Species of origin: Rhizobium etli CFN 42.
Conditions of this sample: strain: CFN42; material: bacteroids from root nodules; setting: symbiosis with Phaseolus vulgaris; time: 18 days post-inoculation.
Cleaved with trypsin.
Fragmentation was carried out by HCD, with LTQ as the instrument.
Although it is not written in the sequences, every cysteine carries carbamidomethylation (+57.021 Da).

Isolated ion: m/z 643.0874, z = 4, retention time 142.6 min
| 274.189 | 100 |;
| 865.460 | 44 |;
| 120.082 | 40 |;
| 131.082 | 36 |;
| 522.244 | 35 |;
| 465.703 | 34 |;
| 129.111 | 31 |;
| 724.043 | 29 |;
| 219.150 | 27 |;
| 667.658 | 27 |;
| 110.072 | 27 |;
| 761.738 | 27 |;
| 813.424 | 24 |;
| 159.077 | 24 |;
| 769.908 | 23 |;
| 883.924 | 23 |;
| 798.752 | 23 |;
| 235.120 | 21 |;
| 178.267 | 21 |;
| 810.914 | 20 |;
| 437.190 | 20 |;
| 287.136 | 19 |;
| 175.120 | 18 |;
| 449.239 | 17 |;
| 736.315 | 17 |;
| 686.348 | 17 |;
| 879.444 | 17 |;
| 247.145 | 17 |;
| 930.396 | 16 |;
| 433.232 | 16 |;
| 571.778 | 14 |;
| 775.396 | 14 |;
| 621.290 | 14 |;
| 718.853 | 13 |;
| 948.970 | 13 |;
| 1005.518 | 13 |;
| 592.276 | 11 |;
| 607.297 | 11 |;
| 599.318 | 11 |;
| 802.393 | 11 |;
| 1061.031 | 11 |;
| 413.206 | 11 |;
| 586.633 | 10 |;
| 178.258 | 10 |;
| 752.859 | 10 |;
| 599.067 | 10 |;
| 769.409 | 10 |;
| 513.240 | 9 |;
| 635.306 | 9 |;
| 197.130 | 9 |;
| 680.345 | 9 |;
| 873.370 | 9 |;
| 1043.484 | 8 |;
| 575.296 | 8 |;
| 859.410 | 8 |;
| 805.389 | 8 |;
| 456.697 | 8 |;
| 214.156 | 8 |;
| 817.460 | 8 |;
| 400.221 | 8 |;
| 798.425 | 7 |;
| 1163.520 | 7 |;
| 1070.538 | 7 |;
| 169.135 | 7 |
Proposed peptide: SAQLLEGLHAISAEFHPHIEDVR (confident)
Precursor error: +4.7 ppm
Matched intensity: 46%
Bond coverage: 12 of 22
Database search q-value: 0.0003
Source protein: Diaminobutyrate--pyruvate aminotransferase protein (argD2, Q2K8S2)
Precursor neutral mass: 2568.320 Da
Order taken from the database: S1-A2, E6-L8, S12-E14, F15-H16, P17-D21
Marked peaks: {"175.120": "y1", "274.189": "y2", "865.460": "y7", "433.232": "y7^2", "575.296": "y9^2", "718.853": "y12^2", "775.396": "y13^2", "810.914": "y14^2", "879.444": "y15^2", "586.633": "y15^3", "686.348": "y18^3", "724.043": "y19^3", "761.738": "y20^3", "159.077": "b2", "287.136": "b3", "400.221": "b4", "802.393": "y14-17^2", "131.082": "a2", "235.120": "int(HP)", "592.276": "int(PHIED)", "110.072": "immonium H", "120.082": "immonium F"}